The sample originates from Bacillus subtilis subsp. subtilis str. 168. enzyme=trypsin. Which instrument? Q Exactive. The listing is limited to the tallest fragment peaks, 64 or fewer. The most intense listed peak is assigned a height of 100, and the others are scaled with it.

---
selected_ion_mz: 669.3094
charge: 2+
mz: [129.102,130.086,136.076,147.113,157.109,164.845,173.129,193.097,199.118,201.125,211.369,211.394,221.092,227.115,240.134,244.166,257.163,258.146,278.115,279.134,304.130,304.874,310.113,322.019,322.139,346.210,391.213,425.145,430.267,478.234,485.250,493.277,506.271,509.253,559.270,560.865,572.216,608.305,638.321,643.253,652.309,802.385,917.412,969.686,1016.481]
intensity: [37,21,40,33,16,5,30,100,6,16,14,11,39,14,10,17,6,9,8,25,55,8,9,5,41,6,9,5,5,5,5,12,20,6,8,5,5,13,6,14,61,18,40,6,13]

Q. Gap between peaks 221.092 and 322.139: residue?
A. Measured gap 101.047 versus residue mass 101.048: a match to threonine (T).

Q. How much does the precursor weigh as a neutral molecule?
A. Applying (m/z − 1.00728) × 2 yields 1336.604 Da.

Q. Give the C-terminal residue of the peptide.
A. K = lysine.

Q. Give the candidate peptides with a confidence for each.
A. GYTVDGHDFAQK (0.99)

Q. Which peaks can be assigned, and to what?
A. 129.102 y1-H2O; 130.086 y1-NH3; 136.076 imm. Y; 147.113 y1; 173.129 int TV-CO; 193.097 a2; 201.125 int TV; 221.092 b2; 257.163 y2-H2O; 258.146 y2-NH3; 304.130 b3-H2O; 310.113 int DGH; 322.139 b3; 346.210 y3; 425.145 int DGHD; 493.277 y4; 559.270 y10 2+; 608.305 y5; 802.385 y7; 917.412 y8; 1016.481 y9

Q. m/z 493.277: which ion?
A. The ion observed at m/z 493.277 is y4. It represents the last 4 residues (FAQK), charge 1+.

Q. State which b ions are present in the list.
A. b2 and b3.

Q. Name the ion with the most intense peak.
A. The peak at m/z 193.097 is assigned to a2, which represents the first 2 residues (GY), charge 1+, minus CO.

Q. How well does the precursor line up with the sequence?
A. The expected m/z is 669.3097, making the error -0.4 ppm.